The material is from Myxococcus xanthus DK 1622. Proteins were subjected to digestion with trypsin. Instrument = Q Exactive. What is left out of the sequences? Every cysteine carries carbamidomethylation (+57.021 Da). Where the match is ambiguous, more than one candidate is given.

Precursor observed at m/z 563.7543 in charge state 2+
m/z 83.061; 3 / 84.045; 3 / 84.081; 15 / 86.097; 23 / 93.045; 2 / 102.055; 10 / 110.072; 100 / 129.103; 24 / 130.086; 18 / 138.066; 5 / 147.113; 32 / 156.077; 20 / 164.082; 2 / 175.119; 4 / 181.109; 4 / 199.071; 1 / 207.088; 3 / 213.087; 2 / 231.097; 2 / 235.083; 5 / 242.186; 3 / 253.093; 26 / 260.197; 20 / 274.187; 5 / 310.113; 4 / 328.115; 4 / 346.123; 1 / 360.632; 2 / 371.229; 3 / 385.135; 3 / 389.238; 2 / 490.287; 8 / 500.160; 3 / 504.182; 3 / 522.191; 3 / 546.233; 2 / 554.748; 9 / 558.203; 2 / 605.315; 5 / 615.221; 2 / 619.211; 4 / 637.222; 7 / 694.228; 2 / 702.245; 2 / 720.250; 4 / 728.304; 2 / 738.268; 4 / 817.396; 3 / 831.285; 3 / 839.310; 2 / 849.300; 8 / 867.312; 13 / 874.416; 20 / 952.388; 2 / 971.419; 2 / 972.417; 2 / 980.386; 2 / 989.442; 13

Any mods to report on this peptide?
Yes, as follows: deamidation on N2.

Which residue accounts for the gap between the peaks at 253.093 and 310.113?
A difference of 57.020 is observed; it matches glycine (G), residue mass 57.021.

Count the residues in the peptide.
10 amino acid residues.

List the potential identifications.
HN(deam)GPDDTELK (prob. 99%)

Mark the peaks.
110.072	H immonium
147.113	y1
253.093	b2
129.103	y1-H2O
86.097	L/I immonium
260.197	y2
874.416	y8
130.086	y1-NH3
84.081	K-NH3 immonium
989.442	y9
867.312	b8
102.055	E immonium
554.748	p-H2O++
849.300	b8-H2O
490.287	y4
637.222	b6
235.083	b2-H2O
605.315	y5
328.115	internal PDD
310.113	b3
720.250	b7-H2O
738.268	b7
619.211	b6-H2O
242.186	y2-H2O
371.229	y3-H2O
817.396	y7
84.045	E-H2O immonium
385.135	internal N(deam)GPD
522.191	b5
504.182	b5-H2O
231.097	internal TE
972.417	y9-NH3
389.238	y3
360.632	b7-H2O++
980.386	b9
213.087	internal PD
558.203	internal PDDTE
346.123	internal DTE

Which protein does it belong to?
Glycine dehydrogenase (decarboxylating) (gcvP, Q1D7X2), residues 15 to 24.

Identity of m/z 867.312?
The ion at m/z 867.312 is b8, corresponding to the first 8 residues (HNGPDDTE), charge 1+.